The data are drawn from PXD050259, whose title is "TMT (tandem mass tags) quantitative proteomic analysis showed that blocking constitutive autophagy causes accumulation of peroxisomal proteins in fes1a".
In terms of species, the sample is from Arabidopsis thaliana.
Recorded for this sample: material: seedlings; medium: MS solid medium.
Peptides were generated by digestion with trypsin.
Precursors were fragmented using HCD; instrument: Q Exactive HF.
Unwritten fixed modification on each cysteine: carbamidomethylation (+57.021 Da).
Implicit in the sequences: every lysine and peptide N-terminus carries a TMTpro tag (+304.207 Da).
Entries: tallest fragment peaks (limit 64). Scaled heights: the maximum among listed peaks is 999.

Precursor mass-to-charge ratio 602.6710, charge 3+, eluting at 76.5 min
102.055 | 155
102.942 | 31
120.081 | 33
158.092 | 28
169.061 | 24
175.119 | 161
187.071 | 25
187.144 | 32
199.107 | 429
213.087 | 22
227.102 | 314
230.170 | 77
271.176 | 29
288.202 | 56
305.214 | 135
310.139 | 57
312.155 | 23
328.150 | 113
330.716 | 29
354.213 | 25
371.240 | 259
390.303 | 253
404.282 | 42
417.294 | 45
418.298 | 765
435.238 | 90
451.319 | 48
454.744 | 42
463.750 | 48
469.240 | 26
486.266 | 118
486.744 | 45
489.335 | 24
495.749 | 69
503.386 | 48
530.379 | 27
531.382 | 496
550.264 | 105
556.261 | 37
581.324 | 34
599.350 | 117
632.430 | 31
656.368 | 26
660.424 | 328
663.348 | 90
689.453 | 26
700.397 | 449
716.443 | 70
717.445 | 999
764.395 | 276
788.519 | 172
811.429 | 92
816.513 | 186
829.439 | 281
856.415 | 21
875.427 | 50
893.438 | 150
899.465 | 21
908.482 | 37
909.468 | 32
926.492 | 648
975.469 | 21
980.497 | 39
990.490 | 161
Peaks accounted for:
| m/z | ion |
|---|---|
| 175.119 | y1 |
| 288.202 | y2 |
| 435.238 | y3 |
| 550.264 | y4 |
| 663.348 | y5 |
| 764.395 | y6 |
| 893.438 | y7 |
| 990.490 | y8 |
| 495.749 | y8(2+) |
| 418.298 | b1 |
| 531.382 | b2 |
| 660.424 | b3 |
| 717.445 | b4 |
| 816.513 | b5 |
| 158.092 | y1-NH3 |
| 271.176 | y2-NH3 |
| 371.240 | y3-CH4SO |
| 486.266 | y4-CH4SO |
| 599.350 | y5-CH4SO |
| 700.397 | y6-CH4SO |
| 829.439 | y7-CH4SO |
| 875.427 | y7-H2O |
| 926.492 | y8-CH4SO |
| 463.750 | y8-CH4SO(2+) |
| 486.744 | y8-H2O(2+) |
| 390.303 | a1 |
| 503.386 | a2 |
| 632.430 | a3 |
| 689.453 | a4 |
| 788.519 | a5 |
| 169.061 | internal EG-H2O |
| 187.071 | internal EG |
| 199.107 | internal PE-CO |
| 227.102 | internal PE |
| 310.139 | internal PET-H2O |
| 328.150 | internal PET |
| 556.261 | internal PETLD |
| 102.055 | immonium E |
| 305.214 | cleaved tag |
Interpretation: LIEGVPETLDM(ox)LR
Estimated confidence: near certain, 99%
Mods: oxidation on M11 | Elemental formula: C73[13C]7H137N17[15N]2O25S | Monoisotopic mass: 1804.9929 Da | Mass error: -1.0 ppm | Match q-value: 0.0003 | Measured neutral mass: 1804.991 Da